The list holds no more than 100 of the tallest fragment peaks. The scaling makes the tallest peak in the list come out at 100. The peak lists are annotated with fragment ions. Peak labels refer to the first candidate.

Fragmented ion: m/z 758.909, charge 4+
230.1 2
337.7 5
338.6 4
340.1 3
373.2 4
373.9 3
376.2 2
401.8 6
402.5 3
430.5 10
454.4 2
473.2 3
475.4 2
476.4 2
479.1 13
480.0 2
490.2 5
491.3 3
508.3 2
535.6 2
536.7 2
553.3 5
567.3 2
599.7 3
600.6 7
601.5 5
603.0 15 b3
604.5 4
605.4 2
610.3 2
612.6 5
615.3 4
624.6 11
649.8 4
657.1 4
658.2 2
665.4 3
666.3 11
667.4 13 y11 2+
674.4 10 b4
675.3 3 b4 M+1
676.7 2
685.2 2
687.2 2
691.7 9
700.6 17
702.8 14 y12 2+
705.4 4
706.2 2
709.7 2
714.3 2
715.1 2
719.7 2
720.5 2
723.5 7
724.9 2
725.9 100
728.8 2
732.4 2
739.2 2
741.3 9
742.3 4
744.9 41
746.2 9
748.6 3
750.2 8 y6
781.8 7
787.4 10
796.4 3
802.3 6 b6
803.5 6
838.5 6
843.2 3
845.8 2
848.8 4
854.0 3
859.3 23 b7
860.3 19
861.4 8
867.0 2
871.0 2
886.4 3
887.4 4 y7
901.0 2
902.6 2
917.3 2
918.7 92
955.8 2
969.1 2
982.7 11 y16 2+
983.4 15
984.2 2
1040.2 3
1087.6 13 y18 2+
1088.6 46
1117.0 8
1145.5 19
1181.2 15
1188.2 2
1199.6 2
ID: [TMT6plex]-LM[Oxidation]LAAGGPLEPFWALYAVHNQPHVR
P(correct): 0.99
Molecular formula: C139[13C]4H215N36[15N]O34S | Theoretical neutral mass: 3031.6057 Da | Share of listed intensity explained: 15% | Bonds covered: 9 of 24 | Species: Mus musculus | Measured neutral mass: 3031.607 Da | Stretches of unproven order: L1-L3, A5-G6, P8-L9, E10-W13, L15-V18, N20-R25

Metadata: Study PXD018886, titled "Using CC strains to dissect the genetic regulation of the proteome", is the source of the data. The sample was obtained from Mus musculus. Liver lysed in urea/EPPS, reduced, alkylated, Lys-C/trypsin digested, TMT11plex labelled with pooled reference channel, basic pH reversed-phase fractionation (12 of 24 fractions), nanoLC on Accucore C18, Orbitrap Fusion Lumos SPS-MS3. Sample details: material: liver; strain: Collaborative Cross inbred strains (mixed); mixed: 10 Collaborative Cross mice of both sexes plus pooled reference channel. enzyme=trypsin. Instrument: Orbitrap Fusion Lumos, CID. Expect fragment mass errors of up to 0.5 m/z.